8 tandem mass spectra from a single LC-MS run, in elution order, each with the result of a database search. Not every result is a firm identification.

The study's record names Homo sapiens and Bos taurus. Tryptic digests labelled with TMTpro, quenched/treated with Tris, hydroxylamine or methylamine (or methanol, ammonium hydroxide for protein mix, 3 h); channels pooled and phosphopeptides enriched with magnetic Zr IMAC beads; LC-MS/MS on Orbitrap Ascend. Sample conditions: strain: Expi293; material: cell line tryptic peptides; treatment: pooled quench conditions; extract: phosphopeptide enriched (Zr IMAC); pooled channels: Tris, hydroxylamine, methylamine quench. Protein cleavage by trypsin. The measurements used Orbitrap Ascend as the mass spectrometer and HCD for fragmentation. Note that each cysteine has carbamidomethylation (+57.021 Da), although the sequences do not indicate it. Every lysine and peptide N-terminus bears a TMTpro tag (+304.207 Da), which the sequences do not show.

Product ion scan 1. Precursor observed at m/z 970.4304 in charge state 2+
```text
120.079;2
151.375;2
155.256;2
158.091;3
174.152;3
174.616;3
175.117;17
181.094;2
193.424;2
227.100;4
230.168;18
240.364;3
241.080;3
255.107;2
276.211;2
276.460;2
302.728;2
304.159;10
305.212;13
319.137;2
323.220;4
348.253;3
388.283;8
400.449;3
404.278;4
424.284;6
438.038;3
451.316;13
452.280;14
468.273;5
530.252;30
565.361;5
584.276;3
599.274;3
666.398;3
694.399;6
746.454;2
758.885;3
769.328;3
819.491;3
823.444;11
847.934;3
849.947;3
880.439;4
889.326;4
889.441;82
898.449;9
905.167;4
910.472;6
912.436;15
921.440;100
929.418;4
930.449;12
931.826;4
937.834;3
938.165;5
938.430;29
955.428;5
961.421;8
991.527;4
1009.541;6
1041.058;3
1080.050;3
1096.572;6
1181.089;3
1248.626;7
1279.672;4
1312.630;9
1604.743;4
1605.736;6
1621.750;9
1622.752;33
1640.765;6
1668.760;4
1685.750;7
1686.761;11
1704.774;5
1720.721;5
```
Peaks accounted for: {"175.117": "y1", "304.159": "y2", "530.252": "y4", "452.280": "b1", "565.361": "b2", "694.399": "b3", "823.444": "b4", "910.472": "b5", "1009.541": "b6", "1096.572": "b7", "158.091": "y1-NH3", "599.274": "y5-H3PO4", "991.527": "b6-H2O", "1312.630": "b9-H3PO4", "424.284": "a1", "921.440": "p-H3PO4++", "938.430": "p-CH4SO++", "961.421": "p-H2O++", "120.079": "imm. F", "305.212": "intact tag"}
Sequences that fit:
- FLEESVSM[Oxidation]S[Phospho]PEER, 0.99

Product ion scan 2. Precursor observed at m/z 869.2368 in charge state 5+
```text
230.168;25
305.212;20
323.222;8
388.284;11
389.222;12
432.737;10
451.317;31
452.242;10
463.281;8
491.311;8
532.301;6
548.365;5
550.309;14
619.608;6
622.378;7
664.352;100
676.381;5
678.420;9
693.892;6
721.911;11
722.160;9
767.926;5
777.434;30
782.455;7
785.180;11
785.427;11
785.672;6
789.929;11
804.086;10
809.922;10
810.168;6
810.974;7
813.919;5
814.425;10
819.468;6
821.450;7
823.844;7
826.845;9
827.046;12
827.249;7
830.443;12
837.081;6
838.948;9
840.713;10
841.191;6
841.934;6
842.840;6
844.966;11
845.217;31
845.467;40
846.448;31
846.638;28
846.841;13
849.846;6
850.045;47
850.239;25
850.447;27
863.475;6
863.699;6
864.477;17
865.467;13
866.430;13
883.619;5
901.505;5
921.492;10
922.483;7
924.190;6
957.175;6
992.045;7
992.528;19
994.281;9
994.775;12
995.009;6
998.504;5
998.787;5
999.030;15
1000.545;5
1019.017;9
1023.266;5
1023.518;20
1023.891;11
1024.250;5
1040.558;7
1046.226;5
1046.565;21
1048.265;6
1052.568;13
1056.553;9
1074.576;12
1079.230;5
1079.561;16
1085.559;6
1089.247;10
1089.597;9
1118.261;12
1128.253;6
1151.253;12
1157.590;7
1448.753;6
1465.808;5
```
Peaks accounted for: {"451.317": "y1", "883.619": "y2", "678.420": "y6++", "810.974": "y8++", "863.475": "y13+++", "463.281": "b2", "550.309": "b3", "664.352": "b4", "777.434": "b5", "864.477": "b6", "921.492": "b7", "992.528": "b8", "1079.561": "b9", "532.301": "b3-H2O", "846.448": "b6-H2O", "305.212": "intact tag"}
Sequences that fit:
- TGSNISGASS[Phospho]DIS[Phospho]LDEQYKHQLEETKK, 0.50
- TGSNISGASSDIS[Phospho]LDEQY[Phospho]KHQLEETKK, 0.15
- TGSNISGASS[Phospho]DISLDEQY[Phospho]KHQLEETKK, 0.10
- TGSNISGAS[Phospho]S[Phospho]DISLDEQYKHQLEETKK, 0.10
Same sequence; the site is what is uncertain.

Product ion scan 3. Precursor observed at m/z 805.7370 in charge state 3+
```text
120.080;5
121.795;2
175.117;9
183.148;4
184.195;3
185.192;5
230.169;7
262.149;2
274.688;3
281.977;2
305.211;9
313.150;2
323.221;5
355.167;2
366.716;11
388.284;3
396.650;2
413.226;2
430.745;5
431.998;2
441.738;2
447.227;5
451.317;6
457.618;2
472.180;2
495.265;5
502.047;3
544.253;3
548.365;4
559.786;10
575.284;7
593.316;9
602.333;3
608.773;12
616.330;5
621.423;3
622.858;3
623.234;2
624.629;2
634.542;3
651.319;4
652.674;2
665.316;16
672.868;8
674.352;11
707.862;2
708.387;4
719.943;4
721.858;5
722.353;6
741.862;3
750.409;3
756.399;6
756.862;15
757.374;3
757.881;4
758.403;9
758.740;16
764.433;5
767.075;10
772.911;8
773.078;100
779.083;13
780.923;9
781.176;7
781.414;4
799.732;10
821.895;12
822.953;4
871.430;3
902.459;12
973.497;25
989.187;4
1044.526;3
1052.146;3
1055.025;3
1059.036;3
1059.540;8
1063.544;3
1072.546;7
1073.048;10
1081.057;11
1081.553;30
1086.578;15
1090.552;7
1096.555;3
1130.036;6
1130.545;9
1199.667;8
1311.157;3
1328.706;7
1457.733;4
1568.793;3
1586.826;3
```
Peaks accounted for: {"175.117": "y1", "262.149": "y2", "447.227": "y4", "575.284": "y5", "674.352": "y6", "902.459": "y8", "973.497": "y9", "1086.578": "y10", "1199.667": "y11", "1328.706": "y12", "1457.733": "y13", "544.253": "b6++", "608.773": "b7++", "665.316": "b8++", "721.858": "b9++", "757.374": "b10++", "821.895": "b11++", "871.430": "b12++", "756.399": "y7-NH3", "366.716": "b4-H3PO4++", "430.745": "b5-H3PO4++", "495.265": "b6-H3PO4++", "559.786": "b7-H3PO4++", "616.330": "b8-H3PO4++", "672.868": "b9-H3PO4++", "708.387": "b10-H3PO4++", "772.911": "b11-H3PO4++", "773.078": "p-H3PO4+++", "799.732": "p-H2O+++", "305.211": "intact tag", "757.881": "b10++ iso1"}
Sequences that fit:
- TRTS[Phospho]QEELLAEVVQGQSR, 0.55
- T[Phospho]RTSQEELLAEVVQGQSR, 0.30
- TRT[Phospho]SQEELLAEVVQGQSR, 0.15
Same sequence; the site is what is uncertain.

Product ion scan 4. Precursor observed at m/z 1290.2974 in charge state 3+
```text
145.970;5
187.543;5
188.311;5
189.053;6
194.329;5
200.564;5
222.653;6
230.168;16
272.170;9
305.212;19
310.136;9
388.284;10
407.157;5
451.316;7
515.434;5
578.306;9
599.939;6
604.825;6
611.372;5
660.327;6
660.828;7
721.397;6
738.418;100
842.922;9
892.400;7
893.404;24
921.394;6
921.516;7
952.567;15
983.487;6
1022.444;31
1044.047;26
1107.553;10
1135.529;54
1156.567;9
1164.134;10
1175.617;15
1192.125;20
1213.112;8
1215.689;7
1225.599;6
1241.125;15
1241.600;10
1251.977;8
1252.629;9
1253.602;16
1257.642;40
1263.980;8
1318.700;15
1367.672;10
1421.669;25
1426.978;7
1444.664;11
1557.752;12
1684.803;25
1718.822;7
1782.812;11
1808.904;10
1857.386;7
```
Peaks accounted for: {"272.170": "y2", "738.418": "y7", "1156.567": "y11", "1253.602": "y12", "1421.669": "y14", "1782.812": "y17", "1213.112": "y20++", "1367.672": "y23++", "578.306": "b3", "893.404": "b6", "1022.444": "b7", "1135.529": "b8", "1444.664": "b11", "1557.752": "b12", "1044.047": "b14++", "721.397": "y7-NH3", "1684.803": "y17-H3PO4", "842.922": "y17-H3PO4++", "1164.134": "y20-H3PO4++", "1318.700": "y23-H3PO4++", "1175.617": "b17-H3PO4++", "1257.642": "p-H3PO4+++", "310.136": "internal PPD", "952.567": "internal PPDLPK", "305.212": "intact tag"}
Sequences that fit:
- SADEADELPPDLPKPPS[Phospho]PAPSSEDPGLAQPR, 0.90

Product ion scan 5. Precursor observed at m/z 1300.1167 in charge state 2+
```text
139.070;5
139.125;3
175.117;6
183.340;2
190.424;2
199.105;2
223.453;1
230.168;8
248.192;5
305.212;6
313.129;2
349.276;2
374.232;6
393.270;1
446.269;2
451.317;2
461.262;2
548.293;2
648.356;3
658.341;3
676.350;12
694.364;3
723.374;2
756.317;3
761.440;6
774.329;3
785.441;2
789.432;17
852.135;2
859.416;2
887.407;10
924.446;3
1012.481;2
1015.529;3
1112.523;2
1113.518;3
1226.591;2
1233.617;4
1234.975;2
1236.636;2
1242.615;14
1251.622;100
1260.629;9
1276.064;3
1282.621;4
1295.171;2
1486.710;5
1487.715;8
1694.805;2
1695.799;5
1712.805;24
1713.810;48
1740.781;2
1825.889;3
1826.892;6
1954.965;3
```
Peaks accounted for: {"175.117": "y1", "446.269": "y4", "723.374": "y6", "924.446": "y9", "1112.523": "y11", "1282.621": "y13", "1486.710": "y15", "1712.805": "y17", "1825.889": "y18", "774.329": "b4", "887.407": "b5", "1113.518": "b7", "1487.715": "b11", "1694.805": "y17-H2O", "1695.799": "y17-NH3", "1012.481": "y20-NH3++", "461.262": "b2-H3PO4", "548.293": "b3-H3PO4", "676.350": "b4-H3PO4", "756.317": "b4-H2O", "789.432": "b5-H3PO4", "1015.529": "b7-H3PO4", "859.416": "a5", "305.212": "intact tag", "1713.810": "y17 iso1", "1826.892": "y18 iso1"}
Sequences that fit:
- S[Phospho]SSQIPEGFGLTSGGSNYSLAR, 0.85
- SS[Phospho]SQIPEGFGLTSGGSNYSLAR, 0.10
Same sequence; the site is what is uncertain.

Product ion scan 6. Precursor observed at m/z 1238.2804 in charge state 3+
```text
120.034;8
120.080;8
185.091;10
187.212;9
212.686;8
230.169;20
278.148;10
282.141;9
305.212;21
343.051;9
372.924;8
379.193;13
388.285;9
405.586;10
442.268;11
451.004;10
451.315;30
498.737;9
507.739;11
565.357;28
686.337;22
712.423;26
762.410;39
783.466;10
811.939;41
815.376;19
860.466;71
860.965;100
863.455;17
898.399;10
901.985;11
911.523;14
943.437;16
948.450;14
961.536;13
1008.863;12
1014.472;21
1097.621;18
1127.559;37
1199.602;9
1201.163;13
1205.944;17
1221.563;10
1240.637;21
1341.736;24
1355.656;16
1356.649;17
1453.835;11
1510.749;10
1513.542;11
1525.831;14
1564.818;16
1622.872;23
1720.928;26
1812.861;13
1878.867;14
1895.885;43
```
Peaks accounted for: {"451.315": "y1", "565.357": "y2", "712.423": "y3", "783.466": "y4", "911.523": "y5", "1097.621": "y7", "1341.736": "y9", "1525.831": "y11", "1622.872": "y12", "811.939": "y12++", "860.466": "y13++", "442.268": "b1", "686.337": "b3", "815.376": "b4", "943.437": "b5", "1014.472": "b6", "507.739": "b6++", "1127.559": "b7", "1240.637": "b8", "1355.656": "b9", "1812.861": "b13", "901.985": "y14-H3PO4++", "498.737": "b6-H2O++", "1895.885": "b14-H3PO4", "948.450": "b14-H3PO4++", "185.091": "internal PS", "282.141": "internal PPS", "379.193": "internal PPPS", "120.080": "imm. F", "305.212": "intact tag", "860.965": "y13++ iso1", "1356.649": "b9 iso1"}
Sequences that fit:
- HEDEQALLDQNSQT[Phospho]PPPSPFSVQAFNK, 0.65
- HEDEQALLDQNS[Phospho]QTPPPSPFSVQAFNK, 0.20
Same sequence; the site is what is uncertain.

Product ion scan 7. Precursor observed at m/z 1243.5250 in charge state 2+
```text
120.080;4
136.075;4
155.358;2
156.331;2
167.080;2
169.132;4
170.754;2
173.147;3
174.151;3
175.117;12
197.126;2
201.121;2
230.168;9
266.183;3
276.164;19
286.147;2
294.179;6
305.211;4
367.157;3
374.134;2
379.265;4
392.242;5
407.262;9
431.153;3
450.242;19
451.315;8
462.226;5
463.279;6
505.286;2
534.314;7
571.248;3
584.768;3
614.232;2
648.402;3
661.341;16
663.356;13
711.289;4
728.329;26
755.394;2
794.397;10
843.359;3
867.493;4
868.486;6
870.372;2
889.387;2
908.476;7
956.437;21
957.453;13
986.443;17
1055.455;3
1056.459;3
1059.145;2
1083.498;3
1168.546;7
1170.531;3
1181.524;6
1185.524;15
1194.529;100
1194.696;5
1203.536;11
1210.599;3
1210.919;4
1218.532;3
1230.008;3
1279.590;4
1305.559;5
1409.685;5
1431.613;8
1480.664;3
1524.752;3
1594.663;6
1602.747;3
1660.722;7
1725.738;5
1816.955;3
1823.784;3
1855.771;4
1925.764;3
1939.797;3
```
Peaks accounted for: {"175.117": "y1", "450.242": "y3", "728.329": "y5", "843.359": "y6", "956.437": "y7", "1218.532": "y9", "1305.559": "y10", "392.242": "b1", "463.279": "b2", "534.314": "b3", "663.356": "b4", "794.397": "b5", "957.453": "b6", "286.147": "y2-NH3", "1431.613": "y12-H3PO4", "1594.663": "y13-H3PO4", "1083.498": "b8-H3PO4", "1170.531": "b9-H3PO4", "1660.722": "b13-H3PO4", "1823.784": "b14-H3PO4", "1194.529": "p-H3PO4++", "120.080": "imm. F", "136.075": "imm. Y", "305.211": "intact tag"}
Sequences that fit:
- SAAEMYGS[Phospho]SFDLDYDFQR, 0.95

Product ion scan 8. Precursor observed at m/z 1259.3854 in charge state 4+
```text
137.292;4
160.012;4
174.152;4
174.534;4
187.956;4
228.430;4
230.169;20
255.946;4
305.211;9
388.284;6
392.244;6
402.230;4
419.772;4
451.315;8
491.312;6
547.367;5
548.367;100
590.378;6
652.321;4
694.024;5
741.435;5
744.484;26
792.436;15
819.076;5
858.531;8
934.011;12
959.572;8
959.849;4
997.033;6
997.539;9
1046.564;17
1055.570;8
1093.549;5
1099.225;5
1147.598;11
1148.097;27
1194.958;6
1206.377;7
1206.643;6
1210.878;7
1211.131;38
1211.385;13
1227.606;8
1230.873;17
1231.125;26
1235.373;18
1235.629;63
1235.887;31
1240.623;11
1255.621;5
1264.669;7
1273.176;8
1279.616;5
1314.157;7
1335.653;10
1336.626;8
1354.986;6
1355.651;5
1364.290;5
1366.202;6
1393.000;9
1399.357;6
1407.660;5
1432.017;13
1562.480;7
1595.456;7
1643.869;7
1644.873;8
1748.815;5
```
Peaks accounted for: {"451.315": "y1", "548.367": "y2", "744.484": "y4", "858.531": "y5", "959.572": "y6", "1643.869": "y12", "1147.598": "y18++", "392.244": "b1", "491.312": "b2", "590.378": "b3", "792.436": "b5", "1335.653": "b10", "934.011": "b12++", "1393.000": "b33+++", "997.033": "b14-H3PO4++", "1046.564": "b15-H3PO4++", "1235.629": "b18-NH3++", "305.211": "intact tag", "997.539": "b14-H3PO4++ iso1", "1148.097": "y18++ iso1", "1644.873": "y12 iso1"}
Sequences that fit:
- SVVSDLEADDVKGS[Phospho]VPLSSS[Phospho]PPATHFPDETEITNPVPK, 0.55
- SVVSDLEADDVKGS[Phospho]VPLS[Phospho]SSPPATHFPDETEITNPVPK, 0.10
- SVVSDLEADDVKGS[Phospho]VPLSS[Phospho]SPPATHFPDETEITNPVPK, 0.10
- SVVSDLEADDVKGSVPLS[Phospho]SS[Phospho]PPATHFPDETEITNPVPK, 0.05
Same sequence; the site is what is uncertain.